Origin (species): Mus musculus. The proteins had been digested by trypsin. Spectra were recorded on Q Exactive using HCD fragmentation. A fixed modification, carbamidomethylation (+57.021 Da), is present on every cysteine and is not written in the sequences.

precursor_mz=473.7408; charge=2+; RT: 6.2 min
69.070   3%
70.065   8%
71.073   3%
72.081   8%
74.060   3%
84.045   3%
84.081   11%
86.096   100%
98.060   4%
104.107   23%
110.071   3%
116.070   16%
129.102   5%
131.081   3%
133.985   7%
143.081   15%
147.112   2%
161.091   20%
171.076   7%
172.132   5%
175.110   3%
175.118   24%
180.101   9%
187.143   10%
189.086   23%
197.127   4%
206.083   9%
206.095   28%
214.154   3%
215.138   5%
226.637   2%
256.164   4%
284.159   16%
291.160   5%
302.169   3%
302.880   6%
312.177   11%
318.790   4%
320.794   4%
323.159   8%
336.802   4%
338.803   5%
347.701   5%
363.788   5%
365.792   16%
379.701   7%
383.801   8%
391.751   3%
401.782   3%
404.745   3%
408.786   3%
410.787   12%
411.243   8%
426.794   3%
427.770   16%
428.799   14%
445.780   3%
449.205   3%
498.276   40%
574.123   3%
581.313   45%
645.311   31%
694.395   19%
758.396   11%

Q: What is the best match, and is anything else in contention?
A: STIM(+15.99)SVHR
Conf.: 99%
Competing matches: n/a

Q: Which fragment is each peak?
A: 72.081 V immonium; 74.060 T immonium; 86.096 L/I immonium; 110.071 H immonium; 161.091 a2; 171.076 b2-H2O; 175.118 y1; 187.143 int. TI-CO; 189.086 b2; 197.127 int. TI-H2O; 215.138 int. TI; 284.159 b3-H2O; 291.160 y5-CH4SO 2+; 302.169 b3; 312.177 y2; 323.159 y5 2+; 347.701 y6-CH4SO 2+; 379.701 y6 2+; 411.243 y3; 449.205 b4; 498.276 y4; 581.313 y5-CH4SO; 645.311 y5; 694.395 y6-CH4SO; 758.396 y6

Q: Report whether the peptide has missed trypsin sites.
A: No missed sites.